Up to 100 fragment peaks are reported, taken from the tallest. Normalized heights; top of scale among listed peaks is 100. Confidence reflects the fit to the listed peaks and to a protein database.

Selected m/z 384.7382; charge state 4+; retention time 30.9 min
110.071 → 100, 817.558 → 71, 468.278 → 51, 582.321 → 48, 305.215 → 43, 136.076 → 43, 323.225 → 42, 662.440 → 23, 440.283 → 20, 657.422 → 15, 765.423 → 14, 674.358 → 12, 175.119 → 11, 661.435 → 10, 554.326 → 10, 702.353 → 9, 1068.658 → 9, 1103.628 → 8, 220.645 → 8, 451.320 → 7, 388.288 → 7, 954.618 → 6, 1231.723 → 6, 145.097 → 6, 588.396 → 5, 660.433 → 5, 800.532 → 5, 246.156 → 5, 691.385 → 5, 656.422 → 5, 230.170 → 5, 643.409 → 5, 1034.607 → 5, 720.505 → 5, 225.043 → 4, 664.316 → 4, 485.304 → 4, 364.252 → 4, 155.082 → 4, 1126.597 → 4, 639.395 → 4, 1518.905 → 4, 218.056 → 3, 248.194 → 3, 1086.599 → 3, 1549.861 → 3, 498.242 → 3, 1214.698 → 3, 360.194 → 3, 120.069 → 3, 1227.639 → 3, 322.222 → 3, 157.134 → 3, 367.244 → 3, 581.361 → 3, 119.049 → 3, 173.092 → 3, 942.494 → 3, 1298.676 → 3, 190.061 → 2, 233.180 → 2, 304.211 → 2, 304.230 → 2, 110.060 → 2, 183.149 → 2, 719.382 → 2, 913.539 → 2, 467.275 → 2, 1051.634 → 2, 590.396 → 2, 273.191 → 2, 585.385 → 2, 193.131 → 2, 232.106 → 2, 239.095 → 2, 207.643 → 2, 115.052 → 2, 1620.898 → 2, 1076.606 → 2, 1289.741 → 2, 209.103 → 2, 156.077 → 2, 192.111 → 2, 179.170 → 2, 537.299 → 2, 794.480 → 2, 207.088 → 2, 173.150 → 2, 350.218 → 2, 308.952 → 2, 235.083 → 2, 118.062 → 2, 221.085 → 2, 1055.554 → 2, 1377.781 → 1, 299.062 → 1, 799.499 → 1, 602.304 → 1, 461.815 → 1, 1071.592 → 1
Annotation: immonium H at 110.071; immonium Y at 136.076; y4^3 at 273.191; y2^2 at 304.211; cleaved tag at 305.215; b3^2 at 360.194; internal PLR at 367.244; a1 at 440.283; y1 at 451.320; b1 at 468.278; a2 at 554.326; b2 at 582.321; y2-NH3 at 590.396; a3 at 691.385; b3-NH3 at 702.353; b3 at 719.382; y3 at 720.505; y4-NH3 at 800.532; y4 at 817.558; y5 at 954.618; y6-NH3 at 1051.634; y6 at 1068.658
Interpretation: [TMTpro]-YNHPLRK[TMTpro] (99%)
PTMs: a TMTpro tag on the N-terminus and a TMTpro tag on K7
Calculated monoisotopic mass: 1534.9229 Da
Matched intensity: 57%
Bond coverage: 6 of 6
Taxon: Rattus norvegicus
Residues the ladder does not order: none

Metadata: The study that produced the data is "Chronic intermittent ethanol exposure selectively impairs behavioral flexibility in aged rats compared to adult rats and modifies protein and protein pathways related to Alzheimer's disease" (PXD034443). Source organism: Rattus norvegicus. Sample conditions: material: hippocampus; time: young adult (8 weeks old at start); tmt mix: ethanol gavage and water gavage rats; fraction: 4. The digesting enzyme was trypsin. Measured on Q Exactive HF.